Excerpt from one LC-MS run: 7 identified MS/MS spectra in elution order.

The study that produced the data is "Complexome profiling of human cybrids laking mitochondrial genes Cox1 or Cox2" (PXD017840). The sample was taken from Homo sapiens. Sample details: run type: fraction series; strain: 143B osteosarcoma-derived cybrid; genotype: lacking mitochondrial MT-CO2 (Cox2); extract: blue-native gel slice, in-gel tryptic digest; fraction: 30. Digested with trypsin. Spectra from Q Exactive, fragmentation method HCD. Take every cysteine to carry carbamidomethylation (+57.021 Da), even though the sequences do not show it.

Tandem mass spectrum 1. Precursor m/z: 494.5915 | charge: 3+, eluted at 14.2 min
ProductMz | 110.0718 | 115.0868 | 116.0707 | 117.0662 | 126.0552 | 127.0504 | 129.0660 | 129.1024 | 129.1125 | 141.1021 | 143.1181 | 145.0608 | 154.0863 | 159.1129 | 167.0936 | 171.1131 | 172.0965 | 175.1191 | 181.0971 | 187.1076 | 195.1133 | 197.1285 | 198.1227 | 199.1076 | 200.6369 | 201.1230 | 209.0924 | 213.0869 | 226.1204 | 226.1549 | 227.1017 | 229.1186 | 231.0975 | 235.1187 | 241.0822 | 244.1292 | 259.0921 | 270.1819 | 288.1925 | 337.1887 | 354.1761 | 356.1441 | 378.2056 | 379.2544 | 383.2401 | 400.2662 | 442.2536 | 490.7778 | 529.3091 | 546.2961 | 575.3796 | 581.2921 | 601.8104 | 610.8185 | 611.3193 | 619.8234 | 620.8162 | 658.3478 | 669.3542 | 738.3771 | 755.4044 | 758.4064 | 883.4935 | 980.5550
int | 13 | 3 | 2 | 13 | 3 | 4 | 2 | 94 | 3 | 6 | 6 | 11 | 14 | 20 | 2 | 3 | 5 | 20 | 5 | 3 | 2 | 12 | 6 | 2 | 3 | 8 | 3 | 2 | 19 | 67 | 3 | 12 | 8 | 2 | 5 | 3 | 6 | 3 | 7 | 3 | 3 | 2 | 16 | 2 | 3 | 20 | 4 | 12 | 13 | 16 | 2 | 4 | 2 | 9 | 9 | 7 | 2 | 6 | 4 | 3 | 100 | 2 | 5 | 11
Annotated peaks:
175.1191	y1+
400.2662	y3+
200.6369	y3++
529.3091	y4+
658.3478	y5+
755.4044	y6+
378.2056	y6++
883.4935	y7+
442.2536	y7++
980.5550	y8+
490.7778	y8++
619.8234	y10++
669.3542	y11++
145.0608	b2+
244.1292	b3+
383.2401	y3-NH3+
738.3771	y6-NH3+
546.2961	y9-H2O++
610.8185	y10-H2O++
127.0504	b2-H2O+
226.1204	b3-H2O+
117.0662	a2+
159.1129	int. SV-CO
187.1076	int. SV
199.1076	int. EP-CO
201.1230	int. VE-CO
209.0924	int. EP-H2O
226.1549	int. PK
227.1017	int. EP
229.1186	int. VE
231.0975	int. EE-CO
241.0822	int. EE-H2O
259.0921	int. EE
356.1441	int. EEP
581.2921	int. PKPEE
129.1125	imm(R)
611.3193	y10-H2O++ M+1
Ranking: {"GSVEEPKPEEPKR": "99%"}
Formula: C63H104N18O23 | Mass error: +0.3 ppm | Order not fixed by the main ion series: G1-S2, P11-K12

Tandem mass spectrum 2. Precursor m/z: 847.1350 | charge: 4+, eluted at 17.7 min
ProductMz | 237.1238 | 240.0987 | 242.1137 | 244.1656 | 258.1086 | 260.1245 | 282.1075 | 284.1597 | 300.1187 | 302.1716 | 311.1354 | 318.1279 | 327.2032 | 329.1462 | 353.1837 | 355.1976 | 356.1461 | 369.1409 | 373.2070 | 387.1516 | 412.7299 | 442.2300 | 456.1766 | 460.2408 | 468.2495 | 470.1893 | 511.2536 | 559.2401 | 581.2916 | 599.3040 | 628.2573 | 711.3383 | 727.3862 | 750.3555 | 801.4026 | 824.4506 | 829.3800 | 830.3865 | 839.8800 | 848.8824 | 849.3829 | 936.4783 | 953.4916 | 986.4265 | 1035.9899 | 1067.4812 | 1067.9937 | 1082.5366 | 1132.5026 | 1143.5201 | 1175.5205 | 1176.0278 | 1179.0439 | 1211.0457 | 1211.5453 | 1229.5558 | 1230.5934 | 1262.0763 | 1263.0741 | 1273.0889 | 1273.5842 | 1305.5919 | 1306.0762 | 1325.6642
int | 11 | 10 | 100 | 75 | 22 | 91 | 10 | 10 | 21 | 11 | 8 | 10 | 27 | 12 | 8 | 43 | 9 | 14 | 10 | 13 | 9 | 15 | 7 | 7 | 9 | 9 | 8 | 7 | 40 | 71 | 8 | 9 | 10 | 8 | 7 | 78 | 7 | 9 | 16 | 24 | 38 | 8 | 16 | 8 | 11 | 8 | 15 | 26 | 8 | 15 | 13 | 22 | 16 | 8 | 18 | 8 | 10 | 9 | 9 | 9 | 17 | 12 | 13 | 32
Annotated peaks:
244.1656	y2+
599.3040	y5+
824.4506	y7+
412.7299	y7++
953.4916	y8+
1082.5366	y9+
1325.6642	y12+
1067.4812	y18++
1175.5205	y20++
1211.0457	y21++
260.1245	b3+
373.2070	b4+
460.2408	b5+
581.2916	y5-H2O+
468.2495	y8-H2O++
1143.5201	y20-CH4SO++
1179.0439	y21-CH4SO++
242.1137	b3-H2O+
355.1976	b4-H2O+
442.2300	b5-H2O+
240.0987	int. QE-H2O
258.1086	int. QE
284.1597	int. TLS-H2O
300.1187	int. STE-H2O
302.1716	int. TLS
318.1279	int. STE
356.1461	int. EEP
369.1409	int. QEE-H2O
387.1516	int. QEE
1176.0278	y20++ M+1
1211.5453	y21++ M+1
Ranking: {"SATLSSTESTASEM[+15.9949]QEEM[+15.9949]KGSVEEPKPEEPK": "90%"}
Formula: C137H225N35O60S2 | Mass error: +1.1 ppm | Order not fixed by the main ion series: S1-T3, S6-T10, S12-E13, M14-K19, G20-V22, P25-K26, P27-E29, P30-K31

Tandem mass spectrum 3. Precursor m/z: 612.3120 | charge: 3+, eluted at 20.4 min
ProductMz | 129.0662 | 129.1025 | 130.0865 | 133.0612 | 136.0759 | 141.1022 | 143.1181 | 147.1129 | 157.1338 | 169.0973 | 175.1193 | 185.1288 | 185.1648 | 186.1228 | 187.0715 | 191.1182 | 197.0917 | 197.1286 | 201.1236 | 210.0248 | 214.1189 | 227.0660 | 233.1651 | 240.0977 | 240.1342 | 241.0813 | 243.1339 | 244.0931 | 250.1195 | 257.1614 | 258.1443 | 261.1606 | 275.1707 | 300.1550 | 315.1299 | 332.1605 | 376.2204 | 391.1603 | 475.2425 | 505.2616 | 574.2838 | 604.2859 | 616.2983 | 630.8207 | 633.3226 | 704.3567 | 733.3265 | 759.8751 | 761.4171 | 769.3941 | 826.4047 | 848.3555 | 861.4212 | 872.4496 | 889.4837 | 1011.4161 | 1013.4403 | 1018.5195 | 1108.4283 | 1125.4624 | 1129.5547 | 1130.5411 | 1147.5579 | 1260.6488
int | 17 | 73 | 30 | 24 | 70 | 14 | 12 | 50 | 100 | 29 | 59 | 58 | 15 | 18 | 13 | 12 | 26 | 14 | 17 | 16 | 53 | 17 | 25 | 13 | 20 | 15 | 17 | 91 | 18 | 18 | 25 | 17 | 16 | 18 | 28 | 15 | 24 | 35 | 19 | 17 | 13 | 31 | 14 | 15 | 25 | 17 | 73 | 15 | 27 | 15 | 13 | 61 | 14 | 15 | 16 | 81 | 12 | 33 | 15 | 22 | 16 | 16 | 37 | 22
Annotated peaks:
147.1129	y1+
275.1707	y2+
376.2204	y3+
505.2616	y4+
633.3226	y5+
761.4171	y6+
889.4837	y7+
1018.5195	y8+
1147.5579	y9+
574.2838	y9++
1260.6488	y10+
630.8207	y10++
704.3567	y11++
861.4212	y14++
185.1288	b2+
300.1550	b3+
129.1025	y1-H2O+
130.0865	y1-NH3+
257.1614	y2-H2O+
258.1443	y2-NH3+
616.2983	y5-NH3+
872.4496	y7-NH3+
1129.5547	y9-H2O+
1130.5411	y9-NH3+
759.8751	y12-NH3++
157.1338	a2+
315.1299	int. ADQ
391.1603	int. DQF
Ranking: {"LADQFLEEQKQETQK": "99%"}
Formula: C79H127N21O29 | Mass error: +1.8 ppm | Order not fixed by the main ion series: none
Likely co-fragmented peptide: VNYDEENWR, charge 2, m/z 612.77; its peaks: y1+ 175.1193, b2+ 214.1189, y3+ 475.2425, y4+ 604.2859, y5+ 733.3265, y6+ 848.3555, y7+ 1011.4161, y8+ 1125.4624

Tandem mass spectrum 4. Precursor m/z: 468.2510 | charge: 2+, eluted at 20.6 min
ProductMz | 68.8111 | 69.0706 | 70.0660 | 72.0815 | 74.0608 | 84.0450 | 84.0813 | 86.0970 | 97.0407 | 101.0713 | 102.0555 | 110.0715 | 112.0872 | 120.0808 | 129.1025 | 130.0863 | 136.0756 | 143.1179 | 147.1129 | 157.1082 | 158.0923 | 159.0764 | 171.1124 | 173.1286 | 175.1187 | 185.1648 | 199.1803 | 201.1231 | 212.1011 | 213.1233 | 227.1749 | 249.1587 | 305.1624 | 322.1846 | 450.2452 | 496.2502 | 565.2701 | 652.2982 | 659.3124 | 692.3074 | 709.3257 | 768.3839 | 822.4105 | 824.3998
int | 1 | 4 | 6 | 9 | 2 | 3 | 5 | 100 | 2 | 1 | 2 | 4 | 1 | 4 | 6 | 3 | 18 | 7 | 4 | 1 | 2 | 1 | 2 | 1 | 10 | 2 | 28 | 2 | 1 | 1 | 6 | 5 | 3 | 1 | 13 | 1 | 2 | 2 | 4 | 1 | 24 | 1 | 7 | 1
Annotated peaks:
175.1187	y1+
322.1846	y2+
450.2452	y4+
565.2701	y5+
652.2982	y6+
709.3257	y7+
822.4105	y8+
227.1749	b2+
157.1082	y1-H2O+
158.0923	y1-NH3+
305.1624	y2-NH3+
199.1803	a2+
143.1179	int. LG-CO
171.1124	int. LG
86.0970	imm(L/I)
112.0872	imm(R-NH3)
120.0808	imm(F)
Ranking: {"ILGSDGAFR": "99%"}
Formula: C41H66N12O13 | Mass error: +0.2 ppm | Order not fixed by the main ion series: G6-A7

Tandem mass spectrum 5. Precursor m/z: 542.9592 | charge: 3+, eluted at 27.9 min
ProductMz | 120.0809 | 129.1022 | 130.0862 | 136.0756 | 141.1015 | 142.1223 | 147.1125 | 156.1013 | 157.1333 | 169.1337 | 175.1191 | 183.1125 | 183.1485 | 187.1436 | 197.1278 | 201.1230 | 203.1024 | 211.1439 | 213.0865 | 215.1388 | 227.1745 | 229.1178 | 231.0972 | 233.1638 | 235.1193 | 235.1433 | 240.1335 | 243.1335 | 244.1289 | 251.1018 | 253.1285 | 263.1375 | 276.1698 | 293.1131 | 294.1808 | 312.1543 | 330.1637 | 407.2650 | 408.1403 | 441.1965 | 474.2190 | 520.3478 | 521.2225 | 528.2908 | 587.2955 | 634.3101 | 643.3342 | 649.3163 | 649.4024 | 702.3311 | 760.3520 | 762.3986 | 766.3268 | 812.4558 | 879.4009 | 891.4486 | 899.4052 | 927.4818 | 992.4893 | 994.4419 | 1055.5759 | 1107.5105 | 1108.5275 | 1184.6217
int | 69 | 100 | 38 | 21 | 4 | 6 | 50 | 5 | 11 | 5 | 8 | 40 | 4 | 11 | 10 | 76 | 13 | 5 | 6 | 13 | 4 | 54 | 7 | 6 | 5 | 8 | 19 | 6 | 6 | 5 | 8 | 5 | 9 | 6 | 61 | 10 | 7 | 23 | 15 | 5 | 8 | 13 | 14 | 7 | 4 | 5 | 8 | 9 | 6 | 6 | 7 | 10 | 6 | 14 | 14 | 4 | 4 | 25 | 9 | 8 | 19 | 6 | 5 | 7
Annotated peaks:
147.1125	y1+
294.1808	y2+
407.2650	y3+
520.3478	y4+
812.4558	y6+
927.4818	y7+
1055.5759	y8+
528.2908	y8++
1184.6217	y9+
643.3342	y10++
229.1178	b2+
1107.5105	b9+
129.1022	y1-H2O+
130.0862	y1-NH3+
276.1698	y2-H2O+
201.1230	a2+
187.1436	int. LT-CO
197.1278	int. LT-H2O
203.1024	int. TE-CO
213.0865	int. TE-H2O
215.1388	int. LT
227.1745	int. IL
231.0972	int. TE
243.1335	int. EI
244.1289	int. KD
293.1131	int. YE
312.1543	int. DLT-H2O
330.1637	int. DLT
408.1403	int. DYE
474.2190	int. TEKD
521.2225	int. DYEI
120.0809	imm(F)
136.0756	imm(Y)
Ranking: {"LDLTEKDYEILFK": "99%"}
Formula: C76H119N15O24 | Mass error: +0.3 ppm | Order not fixed by the main ion series: L1-D2, Y8-E9

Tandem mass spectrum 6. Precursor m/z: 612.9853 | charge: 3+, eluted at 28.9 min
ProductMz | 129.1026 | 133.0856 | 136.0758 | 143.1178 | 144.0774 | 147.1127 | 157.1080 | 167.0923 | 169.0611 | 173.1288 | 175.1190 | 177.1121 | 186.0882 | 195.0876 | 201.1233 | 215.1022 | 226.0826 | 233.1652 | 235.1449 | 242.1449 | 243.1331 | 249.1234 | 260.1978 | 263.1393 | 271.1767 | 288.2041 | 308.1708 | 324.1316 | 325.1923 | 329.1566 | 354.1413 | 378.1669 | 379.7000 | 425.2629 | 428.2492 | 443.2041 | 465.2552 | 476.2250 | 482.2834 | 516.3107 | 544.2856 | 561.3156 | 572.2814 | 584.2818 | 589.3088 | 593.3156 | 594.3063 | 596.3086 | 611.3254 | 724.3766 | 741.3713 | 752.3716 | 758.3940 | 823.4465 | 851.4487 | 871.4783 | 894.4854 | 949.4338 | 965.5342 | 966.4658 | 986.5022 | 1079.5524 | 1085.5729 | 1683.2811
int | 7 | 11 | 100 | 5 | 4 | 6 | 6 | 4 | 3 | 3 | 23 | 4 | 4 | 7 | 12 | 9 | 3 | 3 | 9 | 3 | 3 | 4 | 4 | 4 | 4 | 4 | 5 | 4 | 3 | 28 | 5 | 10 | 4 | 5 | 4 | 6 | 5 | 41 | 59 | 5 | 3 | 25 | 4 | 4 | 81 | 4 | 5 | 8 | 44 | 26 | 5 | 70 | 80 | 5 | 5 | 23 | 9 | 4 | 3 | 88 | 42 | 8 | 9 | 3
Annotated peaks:
175.1190	y1+
288.2041	y2+
425.2629	y3+
482.2834	y4+
611.3254	y5+
758.3940	y6+
379.7000	y6++
871.4783	y7+
986.5022	y8+
1085.5729	y9+
329.1566	b3+
476.2250	b4+
589.3088	b5+
752.3716	b6+
851.4487	b7+
966.4658	b8+
1079.5524	b9+
157.1080	y1-H2O+
271.1767	y2-NH3+
465.2552	y4-NH3+
593.3156	y5-H2O+
741.3713	y6-NH3+
572.2814	b5-NH3+
949.4338	b8-NH3+
561.3156	a5+
724.3766	a6+
823.4465	a7+
167.0923	int. GH-CO
195.0876	int. GH
215.1022	int. VD
235.1449	int. YV-CO
263.1393	int. YV
308.1708	int. GHL
324.1316	int. EGH
378.1669	int. YVD
136.0758	imm(Y)
Ranking: {"RGDFIYVDIFEGHLR": "99%"}
Formula: C85H125N23O23 | Mass error: +1.2 ppm | Order not fixed by the main ion series: R1-D3

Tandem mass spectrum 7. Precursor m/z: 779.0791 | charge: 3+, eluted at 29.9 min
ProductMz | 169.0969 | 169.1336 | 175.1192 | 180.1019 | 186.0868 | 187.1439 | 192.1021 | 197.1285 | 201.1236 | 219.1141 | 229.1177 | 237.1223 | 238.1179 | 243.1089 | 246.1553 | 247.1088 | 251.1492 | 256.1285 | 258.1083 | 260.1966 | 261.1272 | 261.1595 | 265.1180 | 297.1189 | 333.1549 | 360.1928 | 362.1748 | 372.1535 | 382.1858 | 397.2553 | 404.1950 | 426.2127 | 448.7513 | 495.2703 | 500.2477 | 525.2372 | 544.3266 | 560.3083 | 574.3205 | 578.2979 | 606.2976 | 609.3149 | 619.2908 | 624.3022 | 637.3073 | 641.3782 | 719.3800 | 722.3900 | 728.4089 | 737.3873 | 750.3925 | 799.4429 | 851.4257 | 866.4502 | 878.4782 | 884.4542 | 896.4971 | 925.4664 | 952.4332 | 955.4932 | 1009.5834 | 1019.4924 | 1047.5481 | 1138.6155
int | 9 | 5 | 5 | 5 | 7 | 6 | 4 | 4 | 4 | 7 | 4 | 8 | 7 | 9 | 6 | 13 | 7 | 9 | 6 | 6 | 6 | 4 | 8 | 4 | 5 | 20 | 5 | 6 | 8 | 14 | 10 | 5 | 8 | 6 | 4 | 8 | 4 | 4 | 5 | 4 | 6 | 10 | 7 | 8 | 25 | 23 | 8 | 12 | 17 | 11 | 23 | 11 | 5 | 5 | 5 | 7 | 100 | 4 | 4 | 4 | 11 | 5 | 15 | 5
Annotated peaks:
260.1966	y2+
397.2553	y3+
544.3266	y4+
641.3782	y5+
728.4089	y6+
799.4429	y7+
896.4971	y8+
448.7513	y8++
1009.5834	y9+
1138.6155	y10+
265.1180	b2+
525.2372	b4+
624.3022	b5+
737.3873	b6+
884.4542	b7+
955.4932	b8+
878.4782	y8-H2O+
247.1088	b2-H2O+
360.1928	b3-H2O+
560.3083	b5-CH4SO+
606.2976	b5-H2O+
719.3800	b6-H2O+
866.4502	b7-H2O+
237.1223	a2+
169.0969	int. PA
186.0868	int. AN
219.1141	int. FA
238.1179	int. PAS-H2O
243.1089	int. NQ
251.1492	int. HI
256.1285	int. PAS
258.1083	int. QE
261.1272	int. IM[+15.9949]
261.1595	int. LF
333.1549	int. FAN
362.1748	int. TIM[+15.9949]
372.1535	int. NQE
382.1858	int. PFH
495.2703	int. PFHI
500.2477	int. PASPF
637.3073	int. PASPFH
Ranking: {"YTIM[+15.9949]VLFANQEIPASPFHIK": "99%"}
Formula: C110H167N25O29S | Mass error: +3.1 ppm | Order not fixed by the main ion series: Y1-T2, I3-M4, N9-Q10, I19-K20